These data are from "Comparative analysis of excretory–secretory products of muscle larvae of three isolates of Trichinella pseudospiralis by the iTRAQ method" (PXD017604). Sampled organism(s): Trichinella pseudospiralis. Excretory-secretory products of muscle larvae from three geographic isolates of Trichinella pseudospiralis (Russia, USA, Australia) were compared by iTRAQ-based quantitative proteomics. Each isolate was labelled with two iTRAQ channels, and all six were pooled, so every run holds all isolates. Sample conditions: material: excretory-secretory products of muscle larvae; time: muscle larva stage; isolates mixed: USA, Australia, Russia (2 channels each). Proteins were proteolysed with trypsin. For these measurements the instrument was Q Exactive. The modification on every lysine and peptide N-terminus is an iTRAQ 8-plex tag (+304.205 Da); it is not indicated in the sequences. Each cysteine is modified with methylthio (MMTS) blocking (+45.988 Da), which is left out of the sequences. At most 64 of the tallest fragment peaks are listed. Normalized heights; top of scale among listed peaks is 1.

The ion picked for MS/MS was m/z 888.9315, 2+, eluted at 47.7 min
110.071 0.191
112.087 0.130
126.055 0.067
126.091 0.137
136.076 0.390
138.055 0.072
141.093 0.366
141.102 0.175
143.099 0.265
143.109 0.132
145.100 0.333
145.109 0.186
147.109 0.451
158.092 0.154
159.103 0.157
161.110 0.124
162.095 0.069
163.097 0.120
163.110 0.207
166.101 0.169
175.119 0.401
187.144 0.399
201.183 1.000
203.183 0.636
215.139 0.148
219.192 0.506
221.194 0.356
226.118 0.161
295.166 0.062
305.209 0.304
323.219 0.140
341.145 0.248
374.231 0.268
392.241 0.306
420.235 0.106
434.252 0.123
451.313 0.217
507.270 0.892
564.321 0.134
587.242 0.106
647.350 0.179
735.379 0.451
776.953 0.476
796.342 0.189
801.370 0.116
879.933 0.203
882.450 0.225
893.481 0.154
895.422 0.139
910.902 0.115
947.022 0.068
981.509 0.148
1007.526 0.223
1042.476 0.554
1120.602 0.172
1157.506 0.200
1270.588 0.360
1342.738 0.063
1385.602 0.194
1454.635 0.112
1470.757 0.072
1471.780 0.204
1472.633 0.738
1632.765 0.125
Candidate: SDIDFVCLSNTGR (confidence 0.99)
PTMs: only the fixed ones
Elemental formula: C67[13C]7H121N20[15N]O25S2
Theoretical neutral mass: 1775.8489 Da
Error: -0.3 ppm
Backbone bonds with an ion: 8 of 12
Neutral mass: 1775.848 Da
Residues whose order the peaks leave open: L8-G12
Interpreted peaks: 112.087 imm. R-17 | 158.092 y1-17 | 175.119 y1 | 392.241 b1 | 507.270 b2 | 647.350 y6 | 735.379 b4 | 796.342 y7 | 879.933 parent-18^2 | 882.450 b5 | 895.422 y8 | 981.509 b6 | 1042.476 y9 | 1157.506 y10 | 1270.588 y11 | 1385.602 y12